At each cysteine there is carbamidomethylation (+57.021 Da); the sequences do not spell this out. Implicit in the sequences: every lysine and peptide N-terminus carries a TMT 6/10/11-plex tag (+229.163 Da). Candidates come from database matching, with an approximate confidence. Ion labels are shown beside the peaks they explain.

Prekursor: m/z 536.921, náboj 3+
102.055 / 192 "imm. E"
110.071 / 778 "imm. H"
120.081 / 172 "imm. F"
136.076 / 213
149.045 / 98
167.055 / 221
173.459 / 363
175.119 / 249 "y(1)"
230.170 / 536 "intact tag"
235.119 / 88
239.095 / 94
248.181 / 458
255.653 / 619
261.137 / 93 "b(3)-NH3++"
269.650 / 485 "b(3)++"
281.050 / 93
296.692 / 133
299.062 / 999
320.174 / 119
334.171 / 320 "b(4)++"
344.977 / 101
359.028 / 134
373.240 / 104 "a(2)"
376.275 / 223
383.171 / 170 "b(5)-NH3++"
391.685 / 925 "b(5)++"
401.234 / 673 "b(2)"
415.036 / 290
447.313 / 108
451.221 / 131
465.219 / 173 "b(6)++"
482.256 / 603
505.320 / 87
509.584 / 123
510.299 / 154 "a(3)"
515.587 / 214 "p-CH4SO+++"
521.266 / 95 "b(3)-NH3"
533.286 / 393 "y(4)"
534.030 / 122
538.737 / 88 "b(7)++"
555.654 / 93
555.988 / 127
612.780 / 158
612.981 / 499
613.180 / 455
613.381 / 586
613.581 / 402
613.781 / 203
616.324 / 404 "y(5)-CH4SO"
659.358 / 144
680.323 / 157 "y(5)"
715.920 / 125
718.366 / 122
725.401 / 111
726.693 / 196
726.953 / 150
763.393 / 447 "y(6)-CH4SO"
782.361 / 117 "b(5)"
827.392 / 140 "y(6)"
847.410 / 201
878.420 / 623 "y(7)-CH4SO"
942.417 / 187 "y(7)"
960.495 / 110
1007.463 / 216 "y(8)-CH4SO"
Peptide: GNHEDFM[Oxidation]MNLR (confidence 98%)
Intensity explained: 47%; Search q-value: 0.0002; Protein: Serine/threonine-protein phosphatase with EF-hands 1 (PPEF1, O14829); Protein positions: 232-242; Protein's organism: Homo sapiens; Neutral mass: 1607.741 Da; Stretches of unproven order: G1-N2, M8-L10

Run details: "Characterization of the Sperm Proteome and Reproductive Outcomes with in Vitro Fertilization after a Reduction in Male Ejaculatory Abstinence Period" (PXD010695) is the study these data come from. Taxonomy: Homo sapiens. Conditions of this sample: material: sperm from semen; clinical group: normal. For digestion, trypsin was used. Mass spectrometer: Orbitrap Fusion. Fragmentation method: HCD.